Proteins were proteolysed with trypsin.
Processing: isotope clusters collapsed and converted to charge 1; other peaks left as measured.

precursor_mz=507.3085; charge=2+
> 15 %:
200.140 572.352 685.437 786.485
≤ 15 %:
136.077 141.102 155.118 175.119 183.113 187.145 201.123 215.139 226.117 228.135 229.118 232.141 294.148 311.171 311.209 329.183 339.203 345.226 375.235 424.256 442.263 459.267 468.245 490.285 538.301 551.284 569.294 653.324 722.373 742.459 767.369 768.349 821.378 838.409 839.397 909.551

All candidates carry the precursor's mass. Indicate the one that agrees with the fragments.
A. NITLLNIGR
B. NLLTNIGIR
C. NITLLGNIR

Result: A, NITLLNIGR.

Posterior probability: 99%
Marked peaks:
y1: 175.119
internal-IT-CO: 187.145
a2: 200.140
internal-IT: 215.139
b2: 228.135
y2: 232.141
b3-H2O: 311.171
b3: 329.183
y3: 345.226
b4-H2O: 424.256
b4: 442.263
y4: 459.267
y5: 572.352
y6: 685.437
y7: 786.485